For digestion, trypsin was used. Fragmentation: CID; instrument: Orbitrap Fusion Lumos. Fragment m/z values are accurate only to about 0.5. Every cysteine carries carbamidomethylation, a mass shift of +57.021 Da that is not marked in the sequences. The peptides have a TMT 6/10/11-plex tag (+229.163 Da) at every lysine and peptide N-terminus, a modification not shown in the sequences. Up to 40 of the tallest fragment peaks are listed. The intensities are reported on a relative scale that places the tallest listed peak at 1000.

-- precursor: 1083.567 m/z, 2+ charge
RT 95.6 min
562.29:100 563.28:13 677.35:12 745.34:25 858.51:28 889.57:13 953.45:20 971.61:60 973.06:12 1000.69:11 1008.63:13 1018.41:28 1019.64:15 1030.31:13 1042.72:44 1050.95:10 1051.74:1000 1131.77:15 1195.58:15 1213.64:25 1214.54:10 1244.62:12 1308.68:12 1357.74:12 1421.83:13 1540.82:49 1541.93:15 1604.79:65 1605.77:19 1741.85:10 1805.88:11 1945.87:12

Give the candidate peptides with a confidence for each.
MGPTELLIEM[Oxidation]EDWK, probability 0.99

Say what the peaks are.
562.29 y2, 1604.79 b12, 971.61 b7, 858.51 b6, 745.34 b5, 1213.64 b9, 953.45 y5, 1605.77 b12 isotope, 563.28 y2 isotope, 677.35 y3, 1214.54 b9 isotope

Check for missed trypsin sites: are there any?
The peptide contains none.

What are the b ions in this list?
b5, b6, b7, b9 and b12.

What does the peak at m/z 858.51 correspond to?
Peak m/z 858.51 -> b6: the first 6 residues (MGPTEL), charge 1+.